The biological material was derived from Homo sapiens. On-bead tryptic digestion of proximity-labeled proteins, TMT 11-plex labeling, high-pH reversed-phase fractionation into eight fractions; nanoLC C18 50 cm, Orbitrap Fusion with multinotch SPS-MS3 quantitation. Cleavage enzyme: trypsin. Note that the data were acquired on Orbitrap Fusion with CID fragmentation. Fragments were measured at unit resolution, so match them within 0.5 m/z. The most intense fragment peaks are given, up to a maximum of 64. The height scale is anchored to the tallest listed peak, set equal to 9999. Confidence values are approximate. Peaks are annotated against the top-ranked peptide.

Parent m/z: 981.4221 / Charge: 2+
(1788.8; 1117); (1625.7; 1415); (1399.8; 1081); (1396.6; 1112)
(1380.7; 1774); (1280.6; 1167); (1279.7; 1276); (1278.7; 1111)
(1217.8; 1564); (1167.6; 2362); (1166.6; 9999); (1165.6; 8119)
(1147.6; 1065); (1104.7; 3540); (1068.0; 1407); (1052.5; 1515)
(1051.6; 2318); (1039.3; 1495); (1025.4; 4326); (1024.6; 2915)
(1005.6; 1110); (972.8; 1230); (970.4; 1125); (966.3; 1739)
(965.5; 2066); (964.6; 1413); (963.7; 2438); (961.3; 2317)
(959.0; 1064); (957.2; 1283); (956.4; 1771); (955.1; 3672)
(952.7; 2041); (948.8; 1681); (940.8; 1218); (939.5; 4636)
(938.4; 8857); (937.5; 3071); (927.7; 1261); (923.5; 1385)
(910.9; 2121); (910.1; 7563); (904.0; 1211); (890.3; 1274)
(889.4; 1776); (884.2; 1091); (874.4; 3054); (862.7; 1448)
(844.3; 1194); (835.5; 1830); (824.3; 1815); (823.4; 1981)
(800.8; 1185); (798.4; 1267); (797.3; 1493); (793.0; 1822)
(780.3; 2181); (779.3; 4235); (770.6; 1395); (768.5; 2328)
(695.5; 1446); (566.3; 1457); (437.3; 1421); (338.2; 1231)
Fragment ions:
m/z 338.2: y2 +YR
m/z 437.3: y3 +V
m/z 566.3: y4 +E
m/z 823.4: y6 +QE
m/z 938.4: y7 +D
m/z 1051.6: y8 +L
m/z 1165.6: y9 +N
m/z 1278.7: y10 +I
m/z 770.6: y12^2+ +C(+57.02)T
m/z 797.3: b6
m/z 1396.6: b11
m/z 779.3: b6-18
m/z 780.3: b6-18 isotope
m/z 939.5: y7 isotope
m/z 1052.5: y8 isotope
Possible sequences:
#1 DC(+57.02)FC(+57.02)TINLDQEEVYR (almost certain)
Calculated mass: 1960.8295 Da; Precursor mass error: +0.1 ppm; Intensity explained: 30%; Cleavages seen: 9 of 14; Measured neutral mass: 1960.830 Da; Order not shown by the fragments: D1-F3, C4-T5, Q10-E11, Y14-R15